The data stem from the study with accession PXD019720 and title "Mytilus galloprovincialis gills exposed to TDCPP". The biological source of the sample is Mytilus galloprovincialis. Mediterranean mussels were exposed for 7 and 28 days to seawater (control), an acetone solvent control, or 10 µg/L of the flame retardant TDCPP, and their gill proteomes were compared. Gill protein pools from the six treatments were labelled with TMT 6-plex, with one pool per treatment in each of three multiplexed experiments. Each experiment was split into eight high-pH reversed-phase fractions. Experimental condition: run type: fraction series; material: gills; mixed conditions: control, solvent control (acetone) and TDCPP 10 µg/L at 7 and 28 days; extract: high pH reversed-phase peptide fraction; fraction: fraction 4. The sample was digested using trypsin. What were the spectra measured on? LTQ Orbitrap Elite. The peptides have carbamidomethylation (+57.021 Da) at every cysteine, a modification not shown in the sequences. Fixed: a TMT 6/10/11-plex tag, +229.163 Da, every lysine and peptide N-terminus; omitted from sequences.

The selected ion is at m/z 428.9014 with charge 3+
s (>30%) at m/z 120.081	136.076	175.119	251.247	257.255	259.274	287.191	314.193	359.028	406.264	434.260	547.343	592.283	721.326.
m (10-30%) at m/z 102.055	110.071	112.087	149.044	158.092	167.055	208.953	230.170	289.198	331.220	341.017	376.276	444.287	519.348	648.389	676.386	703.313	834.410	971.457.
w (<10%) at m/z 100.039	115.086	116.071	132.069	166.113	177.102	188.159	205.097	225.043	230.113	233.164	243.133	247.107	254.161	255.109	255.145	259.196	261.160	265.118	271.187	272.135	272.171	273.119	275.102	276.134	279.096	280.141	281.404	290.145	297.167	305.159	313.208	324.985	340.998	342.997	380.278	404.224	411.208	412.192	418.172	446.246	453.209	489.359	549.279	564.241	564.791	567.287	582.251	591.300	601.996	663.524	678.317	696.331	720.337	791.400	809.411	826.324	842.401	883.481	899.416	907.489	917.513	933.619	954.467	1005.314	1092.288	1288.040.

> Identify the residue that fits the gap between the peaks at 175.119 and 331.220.
The two peaks differ by 156.101; this matches arginine (R), residue mass 156.101.

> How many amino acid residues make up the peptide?
The peptide has 8 residues.

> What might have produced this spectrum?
{"GFLEYDRR": "99%"}

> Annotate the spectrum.
y1 = 175.119, y2 = 331.220, y2^2+ = 166.113, y3 = 446.246, y4^2+ = 305.159, b1 = 287.191, b2 = 434.260, b3 = 547.343, b4 = 676.386, b6 = 954.467, y1-17 = 158.092, y2-18 = 313.208, y2-17 = 314.193, y4-18 = 591.300, y4-17 = 592.283, y5-18 = 720.337, y5-17 = 721.326, y6-17 = 834.410, a1 = 259.196, a2 = 406.264, a3 = 519.348, a4 = 648.389, internal-FL-28 = 233.164, internal-LE = 243.133, internal-FL = 261.160, internal-DR = 272.135, internal-YD = 279.096, internal-EYDR = 564.241, imm E = 102.055, imm R-17 = 112.087, imm F = 120.081, imm Y = 136.076, cleaved tag = 230.170

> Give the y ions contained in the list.
y1, y2, y3 and y4.

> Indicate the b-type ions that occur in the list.
b1, b2, b3, b4 and b6.

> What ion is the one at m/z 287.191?
It is b1 at m/z 287.191: the first residue (G), charge 1+.